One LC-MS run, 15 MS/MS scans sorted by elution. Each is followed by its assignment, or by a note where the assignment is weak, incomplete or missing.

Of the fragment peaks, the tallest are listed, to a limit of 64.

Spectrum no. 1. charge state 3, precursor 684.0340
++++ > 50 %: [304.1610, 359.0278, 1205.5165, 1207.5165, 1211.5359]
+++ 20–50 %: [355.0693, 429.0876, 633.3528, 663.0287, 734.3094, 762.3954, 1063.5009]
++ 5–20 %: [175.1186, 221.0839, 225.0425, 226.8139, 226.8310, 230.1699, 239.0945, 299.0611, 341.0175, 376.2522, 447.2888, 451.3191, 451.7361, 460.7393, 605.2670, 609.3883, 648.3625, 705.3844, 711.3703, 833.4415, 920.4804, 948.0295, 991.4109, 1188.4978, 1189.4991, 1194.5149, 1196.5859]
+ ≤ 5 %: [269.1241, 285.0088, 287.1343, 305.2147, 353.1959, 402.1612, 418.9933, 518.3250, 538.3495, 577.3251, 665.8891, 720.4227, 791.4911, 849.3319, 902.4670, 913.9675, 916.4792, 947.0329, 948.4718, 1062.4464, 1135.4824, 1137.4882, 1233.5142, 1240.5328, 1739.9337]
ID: (tmtpro)-SQGAGQTFEVMASK(tmtpro) at M+1 0.80
Explained peaks:
648.3625  b4
451.3191  y1
833.4415  b6
705.3844  b5
609.3883  y3
305.2147  intact tag
577.3251  b3
916.4792  b7-H2O
538.3495  y2

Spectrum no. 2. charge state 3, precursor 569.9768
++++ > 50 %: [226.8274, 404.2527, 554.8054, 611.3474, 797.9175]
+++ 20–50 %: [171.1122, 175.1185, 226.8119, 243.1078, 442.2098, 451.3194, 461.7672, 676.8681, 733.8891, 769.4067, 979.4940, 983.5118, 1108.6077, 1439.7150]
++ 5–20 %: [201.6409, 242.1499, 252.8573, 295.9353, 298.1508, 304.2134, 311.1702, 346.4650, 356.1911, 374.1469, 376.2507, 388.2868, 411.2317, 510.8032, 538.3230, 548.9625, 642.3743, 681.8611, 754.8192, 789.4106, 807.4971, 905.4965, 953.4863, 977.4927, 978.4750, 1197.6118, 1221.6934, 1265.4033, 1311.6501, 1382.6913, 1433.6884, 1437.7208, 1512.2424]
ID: IGANMIWDAEK(tmtpro)R 0.99
PTMs: a TMTpro tag on K11
Backbone bonds with an ion: 10 of 11
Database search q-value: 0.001
Order taken from the database: A9-E10
Explained peaks:
797.9175  y11(2+)
554.8054  y6(2+)
611.3474  y7(2+)
404.2527  y4(2+)
171.1122  b2
676.8681  y8(2+)
461.7672  y5(2+)
769.4067  y10(2+)
1108.6077  y6
733.8891  y9(2+)
243.1078  int GAN
175.1185  y1
304.2134  y2(2+)
807.4971  y4
905.4965  y5-NH3
356.1911  b4
374.1469  int GANM
242.1499  b3
1221.6934  y7
789.4106  y11-NH3(2+)

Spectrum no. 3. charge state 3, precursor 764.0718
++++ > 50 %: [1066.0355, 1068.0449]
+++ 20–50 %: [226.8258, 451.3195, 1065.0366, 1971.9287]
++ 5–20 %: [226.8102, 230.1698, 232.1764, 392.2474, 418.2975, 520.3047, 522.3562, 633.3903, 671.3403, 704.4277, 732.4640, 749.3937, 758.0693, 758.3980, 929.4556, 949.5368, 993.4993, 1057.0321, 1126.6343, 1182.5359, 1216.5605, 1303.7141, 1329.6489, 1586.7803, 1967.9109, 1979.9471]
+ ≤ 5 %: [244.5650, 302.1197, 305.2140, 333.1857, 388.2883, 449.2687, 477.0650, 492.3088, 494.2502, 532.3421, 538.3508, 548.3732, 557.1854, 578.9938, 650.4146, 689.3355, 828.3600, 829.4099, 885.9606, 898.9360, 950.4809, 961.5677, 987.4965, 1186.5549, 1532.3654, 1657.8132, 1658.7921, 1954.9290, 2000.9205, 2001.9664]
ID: unidentified

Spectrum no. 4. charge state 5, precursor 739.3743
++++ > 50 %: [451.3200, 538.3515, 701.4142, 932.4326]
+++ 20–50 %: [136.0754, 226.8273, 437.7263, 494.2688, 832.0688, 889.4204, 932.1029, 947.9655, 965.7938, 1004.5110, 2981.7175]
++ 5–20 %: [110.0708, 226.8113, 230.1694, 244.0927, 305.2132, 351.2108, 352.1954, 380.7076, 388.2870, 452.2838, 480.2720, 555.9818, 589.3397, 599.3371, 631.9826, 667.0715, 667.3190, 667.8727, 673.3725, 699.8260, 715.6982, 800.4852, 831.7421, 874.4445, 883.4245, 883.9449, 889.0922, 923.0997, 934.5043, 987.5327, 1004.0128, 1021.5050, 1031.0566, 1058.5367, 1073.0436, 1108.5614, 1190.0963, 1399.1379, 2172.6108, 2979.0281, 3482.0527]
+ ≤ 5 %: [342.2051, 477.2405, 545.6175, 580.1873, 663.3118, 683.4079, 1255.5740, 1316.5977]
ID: (tmtpro)-FHNGNLPLHEN(deam)GMQIHAYNGDEVVYSK(tmtpro) 0.95
PTMs: a TMTpro tag on the N-terminus, deamidation on N11 and a TMTpro tag on K27
Backbone bonds with an ion: 21 of 26
Order taken from the database: P7-L8, E10-M13, G20-D21
Explained peaks:
538.3515  y2
701.4142  y3
932.4326  b22(3+) isotope
451.3200  y1
136.0754  imm(Y)
889.4204  b21(3+) isotope
932.1029  b22(3+)
1004.5110  b15(2+)
494.2688  b6(2+)
947.9655  b14(2+)
437.7263  b5(2+)
715.6982  b16(3+)
883.9449  b13(2+)
889.0922  b21(3+)
987.5327  b6
599.3371  b8(2+)
1073.0436  b16(2+)
831.7421  b19(3+)
800.4852  y4
351.2108  y3(2+)
352.1954  b3(2+)
874.4445  b5
380.7076  b4(2+)
1108.5614  b17(2+)
305.2132  intact tag
452.2838  b1
589.3397  b2
110.0708  imm(H)
667.8727  b9(2+)
1190.0963  b18(2+)
342.2051  y3-H2O(2+)
683.4079  y3-H2O

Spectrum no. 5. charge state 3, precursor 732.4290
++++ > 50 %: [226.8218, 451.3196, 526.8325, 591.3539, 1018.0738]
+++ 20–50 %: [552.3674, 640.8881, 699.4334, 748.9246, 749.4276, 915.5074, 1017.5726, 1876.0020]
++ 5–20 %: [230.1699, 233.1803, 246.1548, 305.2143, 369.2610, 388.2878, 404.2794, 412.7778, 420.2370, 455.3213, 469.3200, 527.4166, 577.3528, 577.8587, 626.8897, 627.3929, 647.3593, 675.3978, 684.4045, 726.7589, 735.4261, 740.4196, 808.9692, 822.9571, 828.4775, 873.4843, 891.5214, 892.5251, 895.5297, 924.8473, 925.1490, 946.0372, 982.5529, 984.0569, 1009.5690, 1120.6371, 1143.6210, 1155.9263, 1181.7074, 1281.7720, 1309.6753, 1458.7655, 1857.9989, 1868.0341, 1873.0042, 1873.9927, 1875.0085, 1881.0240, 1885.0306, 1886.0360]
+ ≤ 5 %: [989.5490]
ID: (tmtpro)-K(tmtpro)SLDEVSEFTK(tmtpro) 0.99
PTMs: a TMTpro tag on the N-terminus, a TMTpro tag on K1 and a TMTpro tag on K11
Backbone bonds with an ion: 10 of 10
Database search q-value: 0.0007
Termini: one end was not made by the enzyme
Order taken from the database: none
Explained peaks:
526.8325  b4(2+)
451.3196  y1
591.3539  b5(2+)
915.5074  y5
552.3674  y2
699.4334  y3
640.8881  b6(2+)
749.4276  b8(2+) isotope
748.9246  b8(2+)
305.2143  intact tag
684.4045  b7(2+)
726.7589  precursor-NH3(3+)
828.4775  y4
1143.6210  y7
469.3200  b3(2+)
740.4196  b8-NH3(2+)
1181.7074  b5
1458.7655  y10
675.3978  b7-H2O(2+)
412.7778  b2(2+)
369.2610  b1(2+)

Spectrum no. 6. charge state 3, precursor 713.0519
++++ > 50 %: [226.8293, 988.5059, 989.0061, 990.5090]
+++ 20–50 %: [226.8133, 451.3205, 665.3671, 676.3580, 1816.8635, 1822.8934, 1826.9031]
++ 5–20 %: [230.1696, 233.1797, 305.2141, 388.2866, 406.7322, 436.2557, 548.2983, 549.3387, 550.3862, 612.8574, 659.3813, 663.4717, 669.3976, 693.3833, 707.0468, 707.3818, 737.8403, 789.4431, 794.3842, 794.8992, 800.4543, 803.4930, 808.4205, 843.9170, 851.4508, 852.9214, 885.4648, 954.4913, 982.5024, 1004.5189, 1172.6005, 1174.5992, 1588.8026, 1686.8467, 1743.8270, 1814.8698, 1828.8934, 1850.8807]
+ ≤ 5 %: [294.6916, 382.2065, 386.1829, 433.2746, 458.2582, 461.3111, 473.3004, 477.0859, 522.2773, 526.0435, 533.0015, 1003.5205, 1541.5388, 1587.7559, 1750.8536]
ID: (tmtpro)-MLSGDASAQASELVK(tmtpro) + a sodium ion in place of a proton (+21.982 Da) (site open) 0.90
Explained peaks:
451.3205  y1
665.3671  y10(2+)
305.2141  intact tag
851.4508  y14(2+)
808.4205  b5
436.2557  b1
707.3818  precursor-NH3(3+)
707.0468  precursor-H2O(3+)
693.3833  b4
663.4717  y3
794.8992  y13(2+)
549.3387  b2
1588.8026  y13
550.3862  y2
1686.8467  b14
1587.7559  b13

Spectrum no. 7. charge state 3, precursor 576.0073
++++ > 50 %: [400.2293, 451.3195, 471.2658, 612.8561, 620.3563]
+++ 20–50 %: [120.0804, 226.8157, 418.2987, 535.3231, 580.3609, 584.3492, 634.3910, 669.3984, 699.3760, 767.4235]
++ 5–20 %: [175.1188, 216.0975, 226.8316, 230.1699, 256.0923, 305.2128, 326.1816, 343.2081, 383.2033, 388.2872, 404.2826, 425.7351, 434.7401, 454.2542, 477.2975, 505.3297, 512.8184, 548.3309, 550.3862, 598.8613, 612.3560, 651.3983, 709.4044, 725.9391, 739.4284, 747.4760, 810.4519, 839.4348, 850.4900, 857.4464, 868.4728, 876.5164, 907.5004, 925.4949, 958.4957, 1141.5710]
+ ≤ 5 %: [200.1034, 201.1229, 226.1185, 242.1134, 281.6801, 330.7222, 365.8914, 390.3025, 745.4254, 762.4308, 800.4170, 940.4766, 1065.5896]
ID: (tmtpro)-VMVLEN(deam)GQVK(tmtpro) 0.85
PTMs: a TMTpro tag on the N-terminus, deamidation on N6 and a TMTpro tag on K10
Backbone bonds with an ion: 7 of 9
Order taken from the database: N6-Q8
Explained peaks:
451.3195  y1
634.3910  b3
535.3231  b2
747.4760  b4
550.3862  y2
305.2128  intact tag
404.2826  b1
850.4900  y5
876.5164  b5

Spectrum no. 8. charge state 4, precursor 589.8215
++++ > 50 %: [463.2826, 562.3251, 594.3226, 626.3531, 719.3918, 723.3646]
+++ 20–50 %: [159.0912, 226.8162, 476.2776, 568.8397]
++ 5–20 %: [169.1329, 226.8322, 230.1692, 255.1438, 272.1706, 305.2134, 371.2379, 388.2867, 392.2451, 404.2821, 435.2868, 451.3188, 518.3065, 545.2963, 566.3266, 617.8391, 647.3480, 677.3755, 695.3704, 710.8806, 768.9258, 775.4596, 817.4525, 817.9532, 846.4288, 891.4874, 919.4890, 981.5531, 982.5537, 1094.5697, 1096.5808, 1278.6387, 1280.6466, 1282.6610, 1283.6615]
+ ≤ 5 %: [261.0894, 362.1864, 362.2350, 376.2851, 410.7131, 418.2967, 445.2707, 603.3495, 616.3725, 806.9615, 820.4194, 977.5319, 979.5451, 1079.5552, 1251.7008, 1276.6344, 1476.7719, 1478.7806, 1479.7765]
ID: (tmtpro)-SAMEPVWN(deam)GK(tmtpro)EFVPR 0.99
PTMs: a TMTpro tag on the N-terminus, deamidation on N8 and a TMTpro tag on K10
Backbone bonds with an ion: 12 of 14
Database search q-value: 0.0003
Order taken from the database: G9-K10, P14-R15
Explained peaks:
723.3646  b4
719.3918  y9(2+)
626.3531  y8(2+)
463.2826  b2
594.3226  b3
568.8397  y7(2+)
159.0912  imm(W)
817.9532  y11(2+) isotope
518.3065  y4
272.1706  y2
919.4890  b6
392.2451  b1
695.3704  a4
768.9258  y10(2+)
817.4525  y11(2+)
305.2134  intact tag
566.3266  a3
647.3480  y5
617.8391  y8-NH3(2+)
710.8806  y9-NH3(2+)
255.1438  y2-NH3
435.2868  a2
371.2379  y3
891.4874  a6
820.4194  b5
445.2707  b2-H2O
261.0894  int ME
1251.7008  y8

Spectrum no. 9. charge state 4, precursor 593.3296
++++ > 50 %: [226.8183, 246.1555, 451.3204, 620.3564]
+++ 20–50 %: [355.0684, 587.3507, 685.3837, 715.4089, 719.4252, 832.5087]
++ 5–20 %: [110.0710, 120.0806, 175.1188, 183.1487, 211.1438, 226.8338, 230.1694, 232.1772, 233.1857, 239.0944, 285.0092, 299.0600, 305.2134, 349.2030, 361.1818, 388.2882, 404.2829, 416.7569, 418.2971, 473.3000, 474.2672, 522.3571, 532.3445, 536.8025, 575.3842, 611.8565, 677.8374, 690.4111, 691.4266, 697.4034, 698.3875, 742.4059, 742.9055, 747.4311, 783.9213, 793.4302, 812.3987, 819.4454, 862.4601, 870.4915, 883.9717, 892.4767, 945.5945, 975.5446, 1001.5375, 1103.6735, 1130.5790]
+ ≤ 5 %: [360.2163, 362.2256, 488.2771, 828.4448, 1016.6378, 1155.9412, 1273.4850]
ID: (tmtpro)-VTDVLLASHENTAQIIDAR 0.99
PTMs: a TMTpro tag on the N-terminus
Backbone bonds with an ion: 15 of 18
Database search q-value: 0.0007
Order taken from the database: T2-D3, S8-H9, T12-A13
Explained peaks:
620.3564  b3
246.1555  y2
719.4252  b4
715.4089  y6
587.3507  y5
832.5087  b5
685.3837  b10(2+)
474.2672  y4
783.9213  b12-H2O(2+)
742.9055  b11(2+) isotope
305.2134  intact tag
361.1818  y3
404.2829  b1
742.4059  b11(2+)
698.3875  y6-NH3
175.1188  y1
945.5945  b6
110.0710  imm(H)
611.8565  b9-H2O(2+)
1130.5790  y10
819.4454  b13-H2O(2+)
883.9717  b14-NH3(2+)
1001.5375  y9
677.8374  y12(2+)
892.4767  b14(2+)
697.4034  y6-H2O
691.4266  a4
349.2030  y6-H2O(2+)
828.4448  b13(2+)
1016.6378  b7

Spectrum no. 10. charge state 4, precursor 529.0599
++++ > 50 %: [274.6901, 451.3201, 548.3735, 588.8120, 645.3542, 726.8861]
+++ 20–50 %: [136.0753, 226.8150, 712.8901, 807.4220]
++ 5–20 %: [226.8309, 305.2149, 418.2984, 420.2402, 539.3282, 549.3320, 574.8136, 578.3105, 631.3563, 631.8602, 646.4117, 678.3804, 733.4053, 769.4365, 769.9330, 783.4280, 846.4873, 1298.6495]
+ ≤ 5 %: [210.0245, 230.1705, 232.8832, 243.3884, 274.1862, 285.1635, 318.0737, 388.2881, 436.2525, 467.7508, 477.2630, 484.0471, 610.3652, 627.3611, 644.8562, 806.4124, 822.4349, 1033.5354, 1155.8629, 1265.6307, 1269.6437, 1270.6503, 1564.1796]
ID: (tmtpro)-N(deam)GVSDRLELYLPK(tmtpro) 0.99
PTMs: a TMTpro tag on the N-terminus, deamidation on N1 and a TMTpro tag on K13
Backbone bonds with an ion: 8 of 12
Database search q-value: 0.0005
Order taken from the database: V3-R6, L7-E8
Explained peaks:
548.3735  y2
726.8861  b10(2+)
274.6901  y2(2+)
588.8120  b8(2+)
645.3542  b9(2+)
451.3201  y1
136.0753  imm(Y)
420.2402  b1
783.4280  b11(2+)
305.2149  intact tag
477.2630  b2
467.7508  b6(2+)

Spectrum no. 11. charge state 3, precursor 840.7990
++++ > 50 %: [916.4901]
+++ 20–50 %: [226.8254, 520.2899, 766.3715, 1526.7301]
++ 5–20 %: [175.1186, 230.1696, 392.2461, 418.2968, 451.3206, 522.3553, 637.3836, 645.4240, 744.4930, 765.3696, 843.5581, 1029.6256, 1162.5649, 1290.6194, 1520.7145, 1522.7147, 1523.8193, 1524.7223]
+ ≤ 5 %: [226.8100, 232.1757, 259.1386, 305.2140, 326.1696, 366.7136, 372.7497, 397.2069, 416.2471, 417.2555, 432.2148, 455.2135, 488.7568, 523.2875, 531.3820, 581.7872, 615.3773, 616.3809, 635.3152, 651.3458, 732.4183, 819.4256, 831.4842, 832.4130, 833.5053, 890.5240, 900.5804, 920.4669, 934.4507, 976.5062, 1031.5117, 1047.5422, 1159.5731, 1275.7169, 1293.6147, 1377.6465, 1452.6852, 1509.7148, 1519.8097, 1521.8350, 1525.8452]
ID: (tmtpro)-IINVVGEPIDEM(ox)GPVN(deam)AK(tmtpro) 0.85
PTMs: a TMTpro tag on the N-terminus, oxidation on M12, deamidation on N16 and a TMTpro tag on K18
Backbone bonds with an ion: 12 of 17
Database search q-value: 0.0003
Order taken from the database: P8-M12, P14-V15
Explained peaks:
1029.6256  b7
744.4930  b4
522.3553  y2
637.3836  y3
451.3206  y1
843.5581  b5
645.4240  b3
418.2968  b1
833.5053  y5
890.5240  y6
305.2140  intact tag
900.5804  b6
417.2555  y5(2+)
531.3820  b2

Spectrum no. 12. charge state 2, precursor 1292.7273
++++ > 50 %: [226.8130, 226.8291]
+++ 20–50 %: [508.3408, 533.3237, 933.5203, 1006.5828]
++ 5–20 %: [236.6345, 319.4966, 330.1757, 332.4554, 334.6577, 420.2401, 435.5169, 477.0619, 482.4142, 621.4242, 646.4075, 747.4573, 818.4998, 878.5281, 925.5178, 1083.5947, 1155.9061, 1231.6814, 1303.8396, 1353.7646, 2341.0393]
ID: (tmtpro)-DLLTAN(deam)GQIFTVQGEAIGK(tmtpro) 0.90
PTMs: a TMTpro tag on the N-terminus, deamidation on N6 and a TMTpro tag on K19
Backbone bonds with an ion: 11 of 18
Order taken from the database: G7-I9, F10-V12, G14-A16, G18-K19
Explained peaks:
508.3408  y2
933.5203  b6
533.3237  b2
1006.5828  y7
818.4998  b5
646.4075  b3
420.2401  b1
878.5281  y6
1231.6814  b9
621.4242  y3
747.4573  b4
1353.7646  y10

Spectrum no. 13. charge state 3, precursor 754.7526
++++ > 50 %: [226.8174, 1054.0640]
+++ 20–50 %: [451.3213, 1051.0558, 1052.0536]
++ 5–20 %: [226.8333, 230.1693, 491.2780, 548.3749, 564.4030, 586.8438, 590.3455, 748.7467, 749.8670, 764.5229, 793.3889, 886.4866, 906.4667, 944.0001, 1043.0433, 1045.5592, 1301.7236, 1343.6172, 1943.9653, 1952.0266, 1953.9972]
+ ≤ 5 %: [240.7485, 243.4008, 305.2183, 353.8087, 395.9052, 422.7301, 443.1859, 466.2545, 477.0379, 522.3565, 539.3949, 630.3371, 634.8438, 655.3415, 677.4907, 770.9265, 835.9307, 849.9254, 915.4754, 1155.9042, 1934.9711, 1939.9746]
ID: (tmtpro)-ADVQGSVEAISDSLLK(tmtpro) + a sodium ion in place of a proton (+21.982 Da) (site open) 0.90
Explained peaks:
451.3213  y1
491.2780  b2
886.4866  y14(2+)
764.5229  y4
748.7467  precursor-H2O(3+)
586.8438  y8(2+)
564.4030  y2
1301.7236  y9
944.0001  y15(2+)
590.3455  b3
677.4907  y3

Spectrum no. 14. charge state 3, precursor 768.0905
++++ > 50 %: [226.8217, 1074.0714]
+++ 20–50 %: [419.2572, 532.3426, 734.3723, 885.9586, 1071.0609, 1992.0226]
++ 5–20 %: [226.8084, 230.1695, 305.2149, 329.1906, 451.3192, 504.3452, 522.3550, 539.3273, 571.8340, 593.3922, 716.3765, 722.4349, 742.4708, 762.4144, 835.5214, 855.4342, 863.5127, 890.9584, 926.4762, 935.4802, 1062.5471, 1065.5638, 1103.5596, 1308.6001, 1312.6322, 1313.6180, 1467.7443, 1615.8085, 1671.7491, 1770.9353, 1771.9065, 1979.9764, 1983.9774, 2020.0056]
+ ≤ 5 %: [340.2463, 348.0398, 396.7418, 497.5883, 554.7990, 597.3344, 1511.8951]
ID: (tmtpro)-NLPIETNIMDLEAAK(tmtpro), carrying a sodium ion in place of a proton (+21.982 Da) at an undetermined site 0.90
Explained peaks:
419.2572  b1
532.3426  b2
885.9586  y13(2+)
451.3192  y1
593.3922  y3
1770.9353  y13
504.3452  a2
835.5214  y5
722.4349  y4
716.3765  y10(2+)
522.3550  y2
1103.5596  y7
742.4708  b4
1467.7443  b10
305.2149  intact tag
762.4144  precursor-NH3(3+)

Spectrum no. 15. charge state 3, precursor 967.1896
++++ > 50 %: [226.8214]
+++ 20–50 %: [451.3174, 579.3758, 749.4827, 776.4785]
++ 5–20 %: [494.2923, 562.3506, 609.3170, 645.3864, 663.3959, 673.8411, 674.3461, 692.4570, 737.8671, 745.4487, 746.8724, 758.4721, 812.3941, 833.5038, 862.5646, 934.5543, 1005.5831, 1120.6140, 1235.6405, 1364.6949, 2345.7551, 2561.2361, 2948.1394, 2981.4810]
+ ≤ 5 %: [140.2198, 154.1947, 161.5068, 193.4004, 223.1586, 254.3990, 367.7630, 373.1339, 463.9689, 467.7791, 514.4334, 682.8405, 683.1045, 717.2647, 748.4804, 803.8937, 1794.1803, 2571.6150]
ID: (tmtpro)-GTVTLGTADDEQMVDSLLGLQK(tmtpro) 0.99
PTMs: a TMTpro tag on the N-terminus and a TMTpro tag on K22
Backbone bonds with an ion: 14 of 21
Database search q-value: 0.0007
Termini: one end was not made by the enzyme
Order taken from the database: G1-V3, Q12-L17
Explained peaks:
749.4827  y4
579.3758  y2
776.4785  b5
451.3174  y1
562.3506  b3
862.5646  y5
934.5543  b7
663.3959  b4
1364.6949  b11
833.5038  b6
692.4570  y3
758.4721  b5-H2O
1120.6140  b9
645.3864  b4-H2O
1005.5831  b8
1235.6405  b10
373.1339  int DEQ

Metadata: Digestion: trypsin. Source instrument: Orbitrap Fusion Lumos.